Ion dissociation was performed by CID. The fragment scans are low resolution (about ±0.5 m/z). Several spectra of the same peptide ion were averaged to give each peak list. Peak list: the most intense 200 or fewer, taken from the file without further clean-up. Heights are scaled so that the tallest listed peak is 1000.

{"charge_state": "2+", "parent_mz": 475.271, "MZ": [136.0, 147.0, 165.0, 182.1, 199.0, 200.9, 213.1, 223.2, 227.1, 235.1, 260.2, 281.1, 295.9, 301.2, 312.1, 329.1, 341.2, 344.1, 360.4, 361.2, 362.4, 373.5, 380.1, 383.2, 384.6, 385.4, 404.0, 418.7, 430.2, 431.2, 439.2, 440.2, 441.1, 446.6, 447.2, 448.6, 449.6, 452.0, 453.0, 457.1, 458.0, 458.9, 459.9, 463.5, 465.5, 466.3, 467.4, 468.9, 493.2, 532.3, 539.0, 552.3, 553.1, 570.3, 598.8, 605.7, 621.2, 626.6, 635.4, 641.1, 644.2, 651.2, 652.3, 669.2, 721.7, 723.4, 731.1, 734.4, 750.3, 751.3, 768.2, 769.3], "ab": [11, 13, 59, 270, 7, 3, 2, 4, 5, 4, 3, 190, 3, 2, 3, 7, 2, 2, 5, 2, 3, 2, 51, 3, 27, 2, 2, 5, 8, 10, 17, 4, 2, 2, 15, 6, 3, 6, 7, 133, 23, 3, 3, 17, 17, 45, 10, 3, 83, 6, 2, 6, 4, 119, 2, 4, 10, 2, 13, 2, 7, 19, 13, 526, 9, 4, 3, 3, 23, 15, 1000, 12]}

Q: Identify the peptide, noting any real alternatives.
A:
* TGGLQLVVY (0.99)

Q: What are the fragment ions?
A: {"182.1": "y1", "281.1": "y2", "380.1": "y3", "493.2": "y4", "457.1": "b5", "570.3": "b6", "669.2": "b7", "768.2": "b8", "165.0": "y1-NH3", "750.3": "b8-H2O", "466.3": "parent-H2O^2", "458.0": "b5+i", "769.3": "b8+i"}